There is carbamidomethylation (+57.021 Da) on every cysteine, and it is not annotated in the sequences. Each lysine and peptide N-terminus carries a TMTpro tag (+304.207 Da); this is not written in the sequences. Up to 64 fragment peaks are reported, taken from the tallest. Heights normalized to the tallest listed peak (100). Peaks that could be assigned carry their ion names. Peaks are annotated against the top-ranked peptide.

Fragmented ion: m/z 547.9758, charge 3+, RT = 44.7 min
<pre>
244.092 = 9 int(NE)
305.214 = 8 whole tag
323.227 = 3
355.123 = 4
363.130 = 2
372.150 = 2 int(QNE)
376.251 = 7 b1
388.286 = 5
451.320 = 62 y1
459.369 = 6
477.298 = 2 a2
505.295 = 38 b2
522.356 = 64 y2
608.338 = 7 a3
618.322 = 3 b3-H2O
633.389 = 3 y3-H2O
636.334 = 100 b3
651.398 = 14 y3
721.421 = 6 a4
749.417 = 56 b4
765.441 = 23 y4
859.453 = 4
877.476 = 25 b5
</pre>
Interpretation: AEMLQNEAK (firm, 99%)
Elemental formula: C58[13C]14H122N14[15N]4O22S; Precursor mass error: +0.2 ppm; Intensity explained: 95%; Bond coverage: 8 of 8; Organism: Homo sapiens; Precursor neutral mass: 1640.906 Da; Order not shown by the fragments: none

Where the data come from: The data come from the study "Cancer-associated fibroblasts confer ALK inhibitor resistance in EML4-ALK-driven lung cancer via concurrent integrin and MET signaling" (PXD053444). Taxon: Homo sapiens. Recorded for this sample: run type: fraction series; extract: whole proteome (no phospho-enrichment); tmt channels: vehicle (DMSO) or ALK inhibitor (AL1), monoculture or coculture with fibroblasts, 4 replicates each; fraction: 12. Protease for the digest: trypsin. The instrument was Q Exactive.